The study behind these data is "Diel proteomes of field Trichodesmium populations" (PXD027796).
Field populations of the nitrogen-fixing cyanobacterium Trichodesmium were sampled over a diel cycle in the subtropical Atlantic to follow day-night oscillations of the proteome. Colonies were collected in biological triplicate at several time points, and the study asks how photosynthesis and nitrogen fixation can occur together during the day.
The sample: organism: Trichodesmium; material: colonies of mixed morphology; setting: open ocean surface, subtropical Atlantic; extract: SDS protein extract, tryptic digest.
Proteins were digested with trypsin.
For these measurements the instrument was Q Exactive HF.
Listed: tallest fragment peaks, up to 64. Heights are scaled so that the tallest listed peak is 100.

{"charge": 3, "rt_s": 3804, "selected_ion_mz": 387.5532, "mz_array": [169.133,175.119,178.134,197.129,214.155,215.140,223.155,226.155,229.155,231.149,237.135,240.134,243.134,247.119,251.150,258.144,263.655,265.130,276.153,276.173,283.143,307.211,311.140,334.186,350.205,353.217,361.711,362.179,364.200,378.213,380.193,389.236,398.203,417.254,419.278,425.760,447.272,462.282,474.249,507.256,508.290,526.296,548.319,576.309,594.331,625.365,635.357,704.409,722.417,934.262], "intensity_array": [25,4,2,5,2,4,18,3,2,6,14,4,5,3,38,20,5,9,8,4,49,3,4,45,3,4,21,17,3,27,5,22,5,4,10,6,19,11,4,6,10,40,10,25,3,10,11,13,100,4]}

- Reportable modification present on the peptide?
  No.

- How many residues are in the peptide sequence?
  Number of residues: 9.

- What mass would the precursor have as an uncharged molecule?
  1159.638 Da, the result of (m/z minus 1.00728) times 3.

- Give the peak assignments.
  276.153: y2+ +EK; 389.236: y3+ +L; 526.296: y4+ +H; 263.655: y4++; 625.365: y5+ +V; 722.417: y6+ +P; 361.711: y6++; 425.760: y7++ +K; 311.140: b2+ +YF; 635.357: b5+ +KPV; 258.144: y2-H2O+; 508.290: y4-H2O+; 704.409: y6-H2O+; 417.254: y7-NH3++; 283.143: a2+; 169.133: internal PV-CO; 197.129: internal PV; 215.140: internal LE-CO; 223.155: internal HL-CO; 226.155: internal KP; 237.135: internal VH; 243.134: internal LE; 251.150: internal HL; 334.186: internal PVH; 362.179: internal HLE-H2O; 380.193: internal HLE; 447.272: internal PVHL; 462.282: internal KPVH; 576.309: internal PVHLE

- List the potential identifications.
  {"YFKPVHLEK": "confident, 99%"}

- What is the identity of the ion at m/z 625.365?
  The m/z 625.365 peak is y5+, meaning the last 5 residues (VHLEK), charge 1+.

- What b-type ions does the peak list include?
  b2 and b5.